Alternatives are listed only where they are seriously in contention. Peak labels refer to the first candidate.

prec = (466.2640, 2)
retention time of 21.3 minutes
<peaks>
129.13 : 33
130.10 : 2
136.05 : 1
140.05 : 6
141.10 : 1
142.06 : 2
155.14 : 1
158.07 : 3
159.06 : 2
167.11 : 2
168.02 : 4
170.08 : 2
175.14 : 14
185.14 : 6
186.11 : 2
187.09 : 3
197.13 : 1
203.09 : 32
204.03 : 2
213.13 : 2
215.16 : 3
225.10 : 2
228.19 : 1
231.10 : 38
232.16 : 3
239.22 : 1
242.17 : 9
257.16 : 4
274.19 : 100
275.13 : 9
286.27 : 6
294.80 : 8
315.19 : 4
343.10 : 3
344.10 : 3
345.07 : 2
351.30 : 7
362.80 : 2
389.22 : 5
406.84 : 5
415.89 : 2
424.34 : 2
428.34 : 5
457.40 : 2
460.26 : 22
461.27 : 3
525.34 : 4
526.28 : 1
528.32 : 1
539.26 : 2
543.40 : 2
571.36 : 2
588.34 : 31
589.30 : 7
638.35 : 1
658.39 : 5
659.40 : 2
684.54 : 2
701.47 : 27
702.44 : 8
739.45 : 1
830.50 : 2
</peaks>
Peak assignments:
y1 +R 175.14
y2 +V 274.19
y3 +D 389.22
y4 +A 460.26
y5 +K 588.34
y5^2 294.80
y6 +L 701.47
y6^2 351.30
y7 +E 830.50
b2 +TE 231.10
b3 +L 344.10
b5 +KA 543.40
b6 +D 658.39
y1-17 158.07
y2-17 257.16
b2-18 213.13
b5-18 525.34
a2 203.09
y4 13C 461.27
y5 13C 589.30
b6 13C 659.40
y6 13C 702.44
Likeliest peptide: TELKADVR [99%]
PTMs: none | Molecular formula: C39H70N12O14 | Monoisotopic mass: 930.5134 Da | Precursor mass error: +0.0 ppm | Share of listed intensity explained: 71% | Cleavages seen: 7 of 7 | Protein match: Adenosylhomocysteinase (ahcY, A4ZHR8) | Organism: Mycolicibacterium smegmatis | Measured neutral mass: 930.513 Da | Order not shown by the fragments: none

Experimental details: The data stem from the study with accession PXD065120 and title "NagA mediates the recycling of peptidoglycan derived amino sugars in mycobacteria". Source species: Mycolicibacterium smegmatis. Sample conditions: material: whole cells; medium: Middlebrook 7H9; time: mid-exponential phase (OD600 0.8); genotype: nagA deletion mutant. Proteolysis: trypsin. Acquisition was done on Orbitrap Fusion. MS2 resolution: low (0.5 m/z tolerance).